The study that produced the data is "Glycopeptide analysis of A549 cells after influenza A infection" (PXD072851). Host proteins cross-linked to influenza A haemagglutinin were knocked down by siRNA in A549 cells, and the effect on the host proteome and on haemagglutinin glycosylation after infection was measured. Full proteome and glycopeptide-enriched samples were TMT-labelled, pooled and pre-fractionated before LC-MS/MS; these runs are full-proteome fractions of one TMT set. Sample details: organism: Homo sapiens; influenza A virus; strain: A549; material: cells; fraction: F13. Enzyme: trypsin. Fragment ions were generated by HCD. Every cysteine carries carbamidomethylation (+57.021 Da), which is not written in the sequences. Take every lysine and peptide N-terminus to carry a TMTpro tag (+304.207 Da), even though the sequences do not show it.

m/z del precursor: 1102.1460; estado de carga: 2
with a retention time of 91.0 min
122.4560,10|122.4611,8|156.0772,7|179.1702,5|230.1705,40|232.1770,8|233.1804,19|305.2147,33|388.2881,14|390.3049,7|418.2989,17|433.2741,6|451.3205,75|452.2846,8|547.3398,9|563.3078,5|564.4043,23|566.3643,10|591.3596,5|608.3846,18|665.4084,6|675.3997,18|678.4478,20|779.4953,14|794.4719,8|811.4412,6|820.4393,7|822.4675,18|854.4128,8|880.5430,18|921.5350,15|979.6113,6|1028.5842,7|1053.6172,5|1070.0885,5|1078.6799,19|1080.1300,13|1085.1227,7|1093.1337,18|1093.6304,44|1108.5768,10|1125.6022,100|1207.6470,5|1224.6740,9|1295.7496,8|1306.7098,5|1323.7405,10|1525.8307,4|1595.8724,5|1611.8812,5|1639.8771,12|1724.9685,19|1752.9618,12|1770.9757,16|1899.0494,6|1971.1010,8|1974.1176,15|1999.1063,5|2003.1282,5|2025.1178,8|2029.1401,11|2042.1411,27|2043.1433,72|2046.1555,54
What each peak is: y1 451.32, y2 564.40, y3 678.45, y4 779.50, y5 880.54, y6 979.61, y7 1078.68, b1 452.28, b2 608.38, b3 665.41, b7 1125.60, b7 2+ 563.31, b8 1224.67, b9 1323.74, b11 1525.83, b12 1639.88, b12 2+ 820.44, b13 1752.96, b2-NH3 591.36, b7-NH3 1108.58, b8-NH3 1207.65, b9-NH3 1306.71, b12-H2O 2+ 811.44, a9 1295.75, a12 1611.88, a13 1724.97, prec-H2O 2+ 1093.13, prec-NH3 2+ 1093.63, cleaved tag 305.21
Sequence: FRGPFTDVVTTNLK
Match confidence: 99%
Modifications: only the fixed ones
Chemical formula: C89[13C]14H165N21[15N]4O27
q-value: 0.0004
From protein: Vesicle-associated membrane protein-associated protein B/C (VAPB, O95292)
Position in protein: 18-31
Taxon: Homo sapiens